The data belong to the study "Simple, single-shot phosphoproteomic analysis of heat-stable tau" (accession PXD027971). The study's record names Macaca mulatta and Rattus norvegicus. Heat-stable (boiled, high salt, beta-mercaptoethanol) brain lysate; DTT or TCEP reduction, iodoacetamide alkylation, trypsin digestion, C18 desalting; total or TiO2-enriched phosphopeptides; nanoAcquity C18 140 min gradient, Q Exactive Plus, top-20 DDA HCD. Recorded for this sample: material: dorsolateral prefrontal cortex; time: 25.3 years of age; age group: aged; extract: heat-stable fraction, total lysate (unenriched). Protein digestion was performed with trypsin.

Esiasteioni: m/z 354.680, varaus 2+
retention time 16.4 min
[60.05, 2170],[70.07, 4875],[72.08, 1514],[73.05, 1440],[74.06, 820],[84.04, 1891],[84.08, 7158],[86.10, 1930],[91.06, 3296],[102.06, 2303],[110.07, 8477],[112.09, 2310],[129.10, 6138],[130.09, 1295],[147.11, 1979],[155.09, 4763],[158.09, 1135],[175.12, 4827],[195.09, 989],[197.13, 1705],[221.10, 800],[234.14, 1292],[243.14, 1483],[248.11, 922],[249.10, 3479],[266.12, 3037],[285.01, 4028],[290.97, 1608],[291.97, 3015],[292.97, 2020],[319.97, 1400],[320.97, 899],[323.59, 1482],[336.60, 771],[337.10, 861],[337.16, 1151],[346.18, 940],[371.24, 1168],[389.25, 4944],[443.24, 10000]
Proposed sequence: HQPGGGR
Certainty: 0.85
Mods: none | Formula: C28H45N13O9 | Backbone bonds with an ion: 3 of 6 | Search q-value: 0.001 | Precursor neutral mass: 707.345 Da
Assigned peaks: imm P = 70.07, imm Q-NH3 = 84.04, imm H = 110.07, imm R-NH3 = 112.09, y1-NH3+ = 158.09, y1+ = 175.12, b2-H2O+ = 248.11, b2-NH3+ = 249.10, b2+ = 266.12, y4+ = 346.18, y5+ = 443.24